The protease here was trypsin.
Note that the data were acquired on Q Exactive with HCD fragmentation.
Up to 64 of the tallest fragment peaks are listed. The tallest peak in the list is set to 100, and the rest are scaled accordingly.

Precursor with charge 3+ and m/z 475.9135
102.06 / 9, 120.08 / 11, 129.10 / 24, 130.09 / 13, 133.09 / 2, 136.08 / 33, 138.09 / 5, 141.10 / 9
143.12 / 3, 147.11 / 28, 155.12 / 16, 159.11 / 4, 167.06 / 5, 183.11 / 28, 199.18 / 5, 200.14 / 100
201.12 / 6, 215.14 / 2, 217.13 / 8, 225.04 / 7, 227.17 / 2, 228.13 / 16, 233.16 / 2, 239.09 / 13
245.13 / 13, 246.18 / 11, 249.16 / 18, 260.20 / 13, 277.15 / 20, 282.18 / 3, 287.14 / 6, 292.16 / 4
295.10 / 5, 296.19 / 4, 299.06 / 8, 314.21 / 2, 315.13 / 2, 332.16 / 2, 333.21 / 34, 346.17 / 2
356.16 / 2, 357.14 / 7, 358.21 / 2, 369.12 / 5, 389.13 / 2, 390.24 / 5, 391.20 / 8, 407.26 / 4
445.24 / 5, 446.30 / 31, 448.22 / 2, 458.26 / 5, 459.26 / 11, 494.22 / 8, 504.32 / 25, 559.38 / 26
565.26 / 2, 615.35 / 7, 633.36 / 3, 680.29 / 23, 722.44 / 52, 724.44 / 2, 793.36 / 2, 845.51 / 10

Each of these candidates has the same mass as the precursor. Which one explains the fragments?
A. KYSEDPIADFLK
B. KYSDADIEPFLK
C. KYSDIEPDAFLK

Answer: B
Series b and y, matched ions: 4 for A, 10 for B and 5 for C.

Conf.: 99%
Annotation: 102.06 [immonium E], 120.08 [immonium F], 129.10 [y1-H2O], 130.09 [y1-NH3], 136.08 [immonium Y], 147.11 [y1], 260.20 [y2], 292.16 [b2], 358.21 [PFL internal], 389.13 [SDAD internal], 390.24 [y3-NH3], 407.26 [y3], 494.22 [b4], 504.32 [y4], 565.26 [b5], 615.35 [y5-H2O], 633.36 [y5], 680.29 [b6], 793.36 [b7]